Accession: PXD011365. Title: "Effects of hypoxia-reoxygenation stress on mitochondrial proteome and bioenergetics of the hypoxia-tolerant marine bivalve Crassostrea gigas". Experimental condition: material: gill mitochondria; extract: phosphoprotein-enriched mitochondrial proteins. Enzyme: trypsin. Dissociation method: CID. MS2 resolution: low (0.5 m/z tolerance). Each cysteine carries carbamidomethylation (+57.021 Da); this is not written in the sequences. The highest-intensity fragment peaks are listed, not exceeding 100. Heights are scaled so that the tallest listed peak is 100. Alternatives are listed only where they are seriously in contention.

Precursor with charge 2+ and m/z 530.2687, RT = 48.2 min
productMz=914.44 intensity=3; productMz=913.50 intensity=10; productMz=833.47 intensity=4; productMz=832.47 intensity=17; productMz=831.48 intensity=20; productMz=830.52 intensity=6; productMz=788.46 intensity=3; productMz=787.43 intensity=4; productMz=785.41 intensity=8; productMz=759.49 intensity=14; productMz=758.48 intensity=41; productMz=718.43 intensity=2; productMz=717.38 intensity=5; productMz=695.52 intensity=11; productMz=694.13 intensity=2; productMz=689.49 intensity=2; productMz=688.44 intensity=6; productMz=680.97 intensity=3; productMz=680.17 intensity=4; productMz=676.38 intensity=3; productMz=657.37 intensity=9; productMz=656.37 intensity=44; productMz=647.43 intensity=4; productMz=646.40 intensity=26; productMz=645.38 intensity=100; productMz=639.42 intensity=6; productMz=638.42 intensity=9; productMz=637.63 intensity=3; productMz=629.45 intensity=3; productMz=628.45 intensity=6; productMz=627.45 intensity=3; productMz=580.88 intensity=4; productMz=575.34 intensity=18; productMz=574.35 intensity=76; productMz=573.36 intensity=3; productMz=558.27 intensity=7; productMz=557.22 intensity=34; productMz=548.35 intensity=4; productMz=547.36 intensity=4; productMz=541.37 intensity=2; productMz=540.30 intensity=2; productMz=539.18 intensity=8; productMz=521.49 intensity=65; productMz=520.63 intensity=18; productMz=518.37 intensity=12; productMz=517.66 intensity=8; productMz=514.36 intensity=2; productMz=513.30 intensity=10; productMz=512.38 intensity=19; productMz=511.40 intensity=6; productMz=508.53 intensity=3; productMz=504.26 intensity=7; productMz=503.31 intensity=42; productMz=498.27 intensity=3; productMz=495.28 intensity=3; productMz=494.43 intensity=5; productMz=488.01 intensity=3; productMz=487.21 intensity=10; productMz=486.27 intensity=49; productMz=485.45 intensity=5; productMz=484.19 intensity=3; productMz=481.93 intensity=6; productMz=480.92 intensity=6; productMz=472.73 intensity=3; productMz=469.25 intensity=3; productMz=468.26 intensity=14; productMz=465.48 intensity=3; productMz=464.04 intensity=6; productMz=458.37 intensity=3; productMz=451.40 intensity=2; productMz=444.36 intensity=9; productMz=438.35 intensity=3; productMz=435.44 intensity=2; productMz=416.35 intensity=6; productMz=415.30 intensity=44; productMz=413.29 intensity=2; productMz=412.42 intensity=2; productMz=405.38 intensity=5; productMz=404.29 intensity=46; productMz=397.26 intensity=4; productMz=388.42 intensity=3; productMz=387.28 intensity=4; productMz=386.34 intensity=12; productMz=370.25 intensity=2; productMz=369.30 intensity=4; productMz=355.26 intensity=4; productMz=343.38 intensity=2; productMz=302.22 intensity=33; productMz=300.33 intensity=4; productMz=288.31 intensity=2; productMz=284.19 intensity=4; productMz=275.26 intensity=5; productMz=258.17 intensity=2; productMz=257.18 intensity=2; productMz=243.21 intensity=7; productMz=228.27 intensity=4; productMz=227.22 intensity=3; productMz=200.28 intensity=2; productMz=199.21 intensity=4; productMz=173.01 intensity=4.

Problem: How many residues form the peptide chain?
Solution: It contains 10 residues.

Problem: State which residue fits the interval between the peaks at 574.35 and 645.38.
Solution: Spacing 71.03 -> alanine (A), residue mass 71.04.

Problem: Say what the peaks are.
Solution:
275.26,y2
404.29,y3
503.31,y4
574.35,y5
645.38,y6
758.48,y7
444.36,y8(2+)
173.01,b2
302.22,b3
415.30,b4
486.27,b5
557.22,b6
656.37,b7
785.41,b8
913.50,b9
257.18,y2-H2O
258.17,y2-NH3
386.34,y3-H2O
284.19,b3-H2O
397.26,b4-H2O
468.26,b5-H2O
638.42,b7-H2O
521.49,precursor-H2O(2+)
405.38,y3+i
416.35,b4+i
469.25,b5-H2O+i
487.21,b5+i
504.26,y4+i
558.27,b6+i
575.34,y5+i
646.40,y6+i
657.37,b7+i
759.49,y7+i
914.44,b9+i

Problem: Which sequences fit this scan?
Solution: DGELAAVEQK
Confidence: 99%
Other candidates: none

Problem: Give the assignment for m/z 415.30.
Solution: That peak, m/z 415.30, is b4: the first 4 residues (DGEL), charge 1+.

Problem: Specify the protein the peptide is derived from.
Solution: Saposin B-type domain-containing protein (A0A8W8IAL2), residues 149 to 158 (other genes whose proteins hold it: 1).